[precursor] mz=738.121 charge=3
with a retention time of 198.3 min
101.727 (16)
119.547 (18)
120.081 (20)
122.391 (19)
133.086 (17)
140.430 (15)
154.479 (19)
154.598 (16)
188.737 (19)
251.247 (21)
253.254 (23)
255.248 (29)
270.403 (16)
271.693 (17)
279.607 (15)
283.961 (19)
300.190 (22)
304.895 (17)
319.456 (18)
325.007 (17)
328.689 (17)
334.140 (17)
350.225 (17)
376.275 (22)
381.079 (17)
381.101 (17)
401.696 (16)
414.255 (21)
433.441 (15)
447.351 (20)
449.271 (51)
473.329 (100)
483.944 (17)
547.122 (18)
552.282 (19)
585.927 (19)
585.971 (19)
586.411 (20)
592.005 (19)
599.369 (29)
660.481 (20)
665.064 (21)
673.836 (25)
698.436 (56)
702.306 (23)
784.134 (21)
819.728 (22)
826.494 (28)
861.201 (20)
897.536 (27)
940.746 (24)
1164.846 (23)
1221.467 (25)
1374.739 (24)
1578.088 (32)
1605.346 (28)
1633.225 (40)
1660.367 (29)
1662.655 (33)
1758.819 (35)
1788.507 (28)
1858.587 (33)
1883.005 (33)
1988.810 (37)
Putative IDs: {"[+229.1629]-AQLGVQAFADALLVIPK[+229.1629]": "probable"}
Theoretical neutral mass: 2211.3397 Da; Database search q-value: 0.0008; Observed mass: 2211.341 Da; Order taken from the database: A1-G4, F8-V14
Peak labels:
473.329  y2
698.436  b5
599.369  b4
826.494  b6
897.536  b7
376.275  y1
120.081  imm F
586.411  y3

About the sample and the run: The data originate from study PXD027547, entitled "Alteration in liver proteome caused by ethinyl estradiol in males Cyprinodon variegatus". Material from Cyprinodon variegatus was analysed. The sample: run type: fraction series; material: liver; sex: male; TMT mix: 5 ethinyl estradiol 100 ng/L pools and 5 solvent control (DMSO) pools; time: 7 days exposure. The peptides come from proteins digested with trypsin. Acquisition instrument: LTQ Orbitrap Elite.